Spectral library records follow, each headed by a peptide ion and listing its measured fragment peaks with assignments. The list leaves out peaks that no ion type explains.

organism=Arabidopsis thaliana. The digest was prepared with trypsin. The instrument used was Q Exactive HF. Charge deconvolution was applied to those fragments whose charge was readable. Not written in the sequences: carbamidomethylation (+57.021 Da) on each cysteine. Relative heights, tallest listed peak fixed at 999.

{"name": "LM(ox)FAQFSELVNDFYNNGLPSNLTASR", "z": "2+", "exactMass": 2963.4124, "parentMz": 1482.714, "ions": [[261.13, 72, "b2"], [262.15, 64, "y2"], [295.11, 19, "internal-M(ox)F"], [333.19, 70, "y3"], [347.17, 33, "internal-FAQ"], [366.15, 21, "internal-M(ox)FA"], [408.20, 80, "b3"], [434.24, 105, "y4"], [479.23, 55, "b4"], [547.32, 51, "y5"], [590.27, 16, "b5-17"], [607.29, 65, "b5"], [661.36, 51, "y6"], [690.36, 26, "b6-64"], [726.37, 16, "a6"], [737.34, 17, "b6-17"], [748.39, 28, "y7"], [754.36, 68, "b6"], [823.38, 40, "b7-18"], [827.44, 21, "y8-18"], [828.42, 38, "y8-17"], [841.39, 23, "b7"], [845.45, 999, "y8"], [906.44, 27, "b8-64"], [952.42, 43, "b8-18"], [958.53, 53, "y9"], [970.43, 60, "b8"], [1015.55, 150, "y10"], [1019.51, 20, "b9-64"], [1055.52, 19, "a9"], [1065.51, 30, "b9-18"], [1083.52, 68, "b9"], [1118.58, 22, "b10-64"], [1129.60, 98, "y11"], [1164.57, 21, "b10-18"], [1182.58, 51, "b10"], [1226.61, 24, "y12-17"], [1243.64, 158, "y12"], [1406.70, 143, "y13"], [1411.65, 21, "b12"], [1553.77, 133, "y14"], [1668.80, 99, "y15"], [1765.82, 34, "y16-17"], [1782.84, 188, "y16"], [1881.92, 102, "y17"], [1994.99, 111, "y18"], [2124.04, 61, "y19"], [2193.04, 18, "y20-18"], [2211.05, 134, "y20"], [2358.12, 82, "y21"]]}
Confidence: 99%

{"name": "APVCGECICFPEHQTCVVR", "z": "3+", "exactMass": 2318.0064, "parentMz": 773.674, "ions": [[169.10, 250, "b2"], [169.13, 98, "internal-PV-28"], [175.12, 57, "y1"], [197.13, 50, "internal-PV"], [240.17, 23, "a3"], [250.16, 18, "b3-18"], [260.11, 25, "internal-VC"], [268.17, 96, "b3"], [347.10, 58, "internal-CGE"], [357.16, 54, "internal-PVC"], [400.20, 19, "a4"], [428.20, 53, "b4"], [507.14, 32, "internal-CGEC"], [533.29, 28, "y4"], [543.22, 20, "internal-PVCGE"], [614.26, 24, "b6"], [634.34, 62, "y5"], [703.25, 11, "internal-PVCGEC"], [762.39, 121, "y6"], [887.37, 37, "b8"], [899.45, 208, "y7"], [1047.40, 22, "b9"], [1125.55, 643, "y9"], [1272.61, 154, "y10"], [1432.64, 230, "y11"], [1557.63, 14, "b13"], [1705.76, 153, "y13"], [1834.80, 66, "y14"], [1873.82, 20, "y15-18"], [1891.82, 521, "y15"], [2033.83, 107, "y16-18"], [2051.85, 999, "y16"], [2150.92, 320, "y17"], [2247.98, 704, "y18"]]}
Confidence: 99%

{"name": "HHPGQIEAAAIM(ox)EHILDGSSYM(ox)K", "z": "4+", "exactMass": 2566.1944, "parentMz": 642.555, "ions": [[214.12, 18, "internal-AAA"], [215.14, 36, "internal-IE-28"], [243.13, 35, "internal-IE"], [247.13, 19, "a2"], [275.13, 417, "b2"], [283.14, 69, "internal-PGQ"], [294.15, 51, "y2"], [429.20, 78, "b4"], [471.24, 80, "b9(2+)"], [506.75, 39, "b10(2+)"], [527.23, 19, "internal-IM(ox)EH"], [529.26, 185, "a5"], [557.26, 999, "b5"], [624.29, 40, "y6-64"], [670.34, 321, "b6"], [688.30, 100, "y6"], [739.32, 36, "y7-64"], [771.39, 85, "a7"], [799.38, 579, "b7"], [803.32, 59, "y7"], [849.40, 109, "y15(2+)"], [852.40, 39, "b8-18"], [870.42, 307, "b8"], [916.40, 64, "y8"], [940.44, 64, "y17-18(2+)"], [1029.48, 85, "y9"], [1166.55, 46, "y10"], [1442.63, 159, "y12"], [1555.71, 208, "y13"], [1562.75, 148, "y14-64"], [1626.75, 312, "y14"], [1633.79, 249, "b15-18"], [1651.80, 32, "b15"], [1704.83, 381, "y16-64"], [1768.82, 433, "y16"], [1880.85, 61, "y17-17"], [1897.86, 137, "y17"]]}
Confidence: 99%

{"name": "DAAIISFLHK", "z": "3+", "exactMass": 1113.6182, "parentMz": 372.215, "ions": [[86.10, 934, "immonium L/I"], [88.04, 116, "a1"], [110.07, 172, "immonium H"], [120.08, 194, "immonium F"], [129.10, 26, "y1-18"], [130.09, 24, "y1-17"], [147.11, 78, "y1"], [159.08, 999, "a2"], [187.07, 409, "b2"], [258.11, 192, "b3"], [266.16, 119, "y2-18"], [267.15, 220, "y2-17"], [284.17, 262, "y2"], [316.18, 91, "y5(2+)"], [363.72, 24, "y6-18(2+)"], [397.26, 87, "y3"], [464.78, 31, "y8(2+)"], [485.25, 38, "internal-SFLH"], [544.32, 106, "y4"], [613.34, 35, "y5-18"], [631.36, 576, "y5"], [744.44, 722, "y6"]]}
Confidence: 90%

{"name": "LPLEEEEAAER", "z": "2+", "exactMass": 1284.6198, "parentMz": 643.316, "ions": [[175.12, 77, "y1"], [183.15, 293, "a2"], [211.14, 280, "b2"], [215.14, 24, "internal-LE-28"], [243.13, 27, "internal-LE"], [304.16, 13, "y2"], [324.23, 47, "b3"], [340.19, 82, "internal-PLE"], [375.20, 26, "y3"], [425.27, 11, "a4"], [446.24, 65, "y4"], [453.27, 54, "b4"], [469.23, 33, "internal-PLEE"], [538.25, 12, "y9(2+)"], [575.28, 71, "y5"], [582.31, 18, "b5"], [598.27, 14, "internal-PLEEE"], [704.32, 118, "y6"], [815.35, 14, "y7-18"], [833.36, 209, "y7"], [944.39, 49, "y8-18"], [962.41, 373, "y8"], [1075.49, 336, "y9"], [1154.53, 74, "y10-18"], [1172.54, 999, "y10"]]}
Confidence: 99%